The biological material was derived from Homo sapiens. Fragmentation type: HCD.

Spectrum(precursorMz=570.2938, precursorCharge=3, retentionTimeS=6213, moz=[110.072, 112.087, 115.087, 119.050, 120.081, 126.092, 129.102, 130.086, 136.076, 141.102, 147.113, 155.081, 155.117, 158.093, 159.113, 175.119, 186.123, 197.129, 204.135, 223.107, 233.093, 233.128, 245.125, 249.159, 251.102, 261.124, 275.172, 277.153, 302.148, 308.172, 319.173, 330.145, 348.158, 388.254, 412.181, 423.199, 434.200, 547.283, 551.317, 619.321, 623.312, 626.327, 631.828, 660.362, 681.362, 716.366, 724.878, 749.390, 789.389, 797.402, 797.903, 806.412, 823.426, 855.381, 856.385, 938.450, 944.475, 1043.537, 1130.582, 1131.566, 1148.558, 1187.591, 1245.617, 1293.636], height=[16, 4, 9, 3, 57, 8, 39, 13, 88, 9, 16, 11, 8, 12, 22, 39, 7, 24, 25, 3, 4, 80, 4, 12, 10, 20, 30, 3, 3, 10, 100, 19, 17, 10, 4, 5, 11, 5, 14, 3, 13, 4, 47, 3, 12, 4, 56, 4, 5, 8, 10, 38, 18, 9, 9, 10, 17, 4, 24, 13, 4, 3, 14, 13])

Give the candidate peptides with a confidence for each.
{"PYSVPARDYLIDGSR": "99%"}

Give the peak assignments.
* 112.087 = R-NH3 immonium
* 136.076 = Y immonium
* 158.093 = y1-NH3
* 175.119 = y1
* 197.129 = int VP
* 223.107 = int YS-CO
* 233.093 = int YS-H2O
* 233.128 = a2
* 245.125 = y2-NH3
* 249.159 = int YL-CO
* 251.102 = int YS
* 261.124 = b2
* 277.153 = int YL
* 302.148 = y3-NH3
* 319.173 = y3
* 330.145 = b3-H2O
* 348.158 = b3
* 434.200 = y4
* 547.283 = y5
* 623.312 = y11-NH3²⁺
* 631.828 = y11²⁺
* 660.362 = y6
* 681.362 = y12²⁺
* 716.366 = y13-NH3²⁺
* 724.878 = y13²⁺
* 797.402 = y14-H2O²⁺
* 797.903 = y14-NH3²⁺
* 806.412 = y14²⁺
* 823.426 = y7
* 938.450 = y8
* 1148.558 = y10-NH3
* 1245.617 = y11-NH3